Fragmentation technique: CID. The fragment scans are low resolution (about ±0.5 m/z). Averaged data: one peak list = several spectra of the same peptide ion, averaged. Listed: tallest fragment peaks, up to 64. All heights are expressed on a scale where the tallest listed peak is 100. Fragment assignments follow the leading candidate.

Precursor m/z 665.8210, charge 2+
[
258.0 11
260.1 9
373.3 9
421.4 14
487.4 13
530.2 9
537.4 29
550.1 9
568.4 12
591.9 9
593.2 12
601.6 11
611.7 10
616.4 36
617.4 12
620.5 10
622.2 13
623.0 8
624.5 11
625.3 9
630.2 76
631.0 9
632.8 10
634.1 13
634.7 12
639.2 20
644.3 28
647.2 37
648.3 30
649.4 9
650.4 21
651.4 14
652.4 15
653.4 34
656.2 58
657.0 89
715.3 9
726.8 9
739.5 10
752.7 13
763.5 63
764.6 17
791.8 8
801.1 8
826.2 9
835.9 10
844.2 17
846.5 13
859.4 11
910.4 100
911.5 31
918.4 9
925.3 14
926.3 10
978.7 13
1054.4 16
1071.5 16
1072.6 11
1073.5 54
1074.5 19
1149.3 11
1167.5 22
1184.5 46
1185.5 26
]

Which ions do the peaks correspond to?
260.1 = y2 +IK, 373.3 = y3 +L, 487.4 = y4 +N, 616.4 = y5 +E, 763.5 = y6 +M[+15.9949], 910.4 = y7 +F, 1073.5 = y8 +Y, 537.4 = y8++, 630.2 = y10++ +GE, 258.0 = b3 +AGE, 568.4 = b5 +YF, 715.3 = b6 +M[+15.9949], 844.2 = b7 +E, 1071.5 = b9 +NL, 1184.5 = b10 +I, 1054.4 = b9-NH3, 1167.5 = b10-NH3, 657.0 = precursor-H2O++, 617.4 = y5 isotope, 764.6 = y6 isotope, 911.5 = y7 isotope, 1072.6 = b9 isotope, 1074.5 = y8 isotope, 1185.5 = b10 isotope

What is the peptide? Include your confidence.
AGEYFM[+15.9949]ENLIK - 99%

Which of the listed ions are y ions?
y2, y3, y4, y5, y6, y7, y8 and y10.

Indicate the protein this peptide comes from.
Lipoyl synthase, mitochondrial (lip5, O13642), residues 349 to 359.

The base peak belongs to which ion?
At m/z 910.4: y7, corresponding to the last 7 residues (FMENLIK), charge 1+.